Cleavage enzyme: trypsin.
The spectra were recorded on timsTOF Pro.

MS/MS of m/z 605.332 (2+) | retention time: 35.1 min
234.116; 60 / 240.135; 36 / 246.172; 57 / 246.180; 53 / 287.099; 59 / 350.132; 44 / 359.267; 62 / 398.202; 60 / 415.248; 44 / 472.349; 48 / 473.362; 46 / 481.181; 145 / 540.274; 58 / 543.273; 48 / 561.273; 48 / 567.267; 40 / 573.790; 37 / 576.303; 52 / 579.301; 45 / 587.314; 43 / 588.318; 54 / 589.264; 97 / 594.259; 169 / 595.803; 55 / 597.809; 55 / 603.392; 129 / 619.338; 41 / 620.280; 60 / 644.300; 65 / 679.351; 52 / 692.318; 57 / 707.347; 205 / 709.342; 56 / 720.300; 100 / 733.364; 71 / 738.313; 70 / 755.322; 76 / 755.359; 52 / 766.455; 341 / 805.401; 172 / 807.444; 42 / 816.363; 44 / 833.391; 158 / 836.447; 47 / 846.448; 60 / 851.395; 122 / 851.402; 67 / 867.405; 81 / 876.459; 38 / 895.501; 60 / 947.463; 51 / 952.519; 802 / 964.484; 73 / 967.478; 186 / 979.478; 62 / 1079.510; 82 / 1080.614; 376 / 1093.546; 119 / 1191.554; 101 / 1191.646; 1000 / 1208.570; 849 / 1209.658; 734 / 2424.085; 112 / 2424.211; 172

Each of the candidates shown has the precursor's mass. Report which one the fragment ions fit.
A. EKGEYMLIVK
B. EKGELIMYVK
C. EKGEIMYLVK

EKGEYMLIVK, choice A. Number of matched b and y ions: 11 for A, 6 for B and 8 for C.

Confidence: 99%
Assigned peaks: 246.180: y2, 359.267: y3, 472.349: y4, 603.392: y5, 766.455: y6, 895.501: y7, 952.519: y8, 1080.614: y9, 738.313: b6, 851.395: b7, 964.484: b8, 240.135: b2-H2O, 589.264: b5-H2O, 720.300: b6-H2O, 833.391: b7-H2O, 947.463: b8-NH3, 1209.658: precursor, 350.132: int GEY